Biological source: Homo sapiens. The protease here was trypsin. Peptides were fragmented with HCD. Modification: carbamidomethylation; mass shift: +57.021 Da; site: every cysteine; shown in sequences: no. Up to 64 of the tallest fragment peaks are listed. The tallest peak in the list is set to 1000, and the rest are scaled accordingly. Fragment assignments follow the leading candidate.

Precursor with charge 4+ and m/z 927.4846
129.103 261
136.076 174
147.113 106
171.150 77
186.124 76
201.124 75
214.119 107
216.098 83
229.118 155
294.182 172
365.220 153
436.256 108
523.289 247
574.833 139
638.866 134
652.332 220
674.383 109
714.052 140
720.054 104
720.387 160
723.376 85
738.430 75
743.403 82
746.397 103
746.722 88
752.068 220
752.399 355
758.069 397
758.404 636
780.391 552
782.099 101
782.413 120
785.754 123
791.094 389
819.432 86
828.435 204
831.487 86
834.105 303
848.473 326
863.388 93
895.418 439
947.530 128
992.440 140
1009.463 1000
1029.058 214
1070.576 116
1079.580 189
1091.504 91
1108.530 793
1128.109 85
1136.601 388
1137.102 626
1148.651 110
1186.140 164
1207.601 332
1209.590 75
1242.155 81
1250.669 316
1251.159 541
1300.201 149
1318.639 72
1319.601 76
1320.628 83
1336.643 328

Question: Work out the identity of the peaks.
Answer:
129.103 y1-H2O
136.076 Y immonium
147.113 y1
186.124 internal KG
201.124 internal VE-CO
214.119 internal NV
216.098 internal TN
229.118 internal VE
294.182 y2
365.220 y3
436.256 y4
523.289 y5
574.833 b11²⁺
638.866 b12²⁺
652.332 y6
674.383 b13²⁺
720.054 b20³⁺
720.387 b20³⁺+i
723.376 y7
738.430 b14²⁺
758.069 b21³⁺
758.404 b21³⁺+i
780.391 y8
791.094 b22³⁺
831.487 b8
834.105 b23³⁺
848.473 b16²⁺
895.418 y9
947.530 b18²⁺
992.440 y10-NH3
1009.463 y10
1029.058 b19²⁺
1070.576 b20-H2O²⁺
1079.580 b20²⁺
1091.504 y11-NH3
1108.530 y11
1136.601 b21²⁺
1137.102 b21²⁺+i
1148.651 b11
1186.140 b22²⁺
1207.601 y12
1242.155 b23-NH3²⁺
1250.669 b23²⁺
1300.201 b24²⁺
1318.639 y13-H2O
1336.643 y13

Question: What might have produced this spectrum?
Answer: KAAFSRAVGFIQAKGYPTYTNVEVVNDGAESAAFK, very strong, 99%

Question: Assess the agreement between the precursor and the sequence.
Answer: The deviation from the calculated m/z of 927.4771 is +8.1 ppm.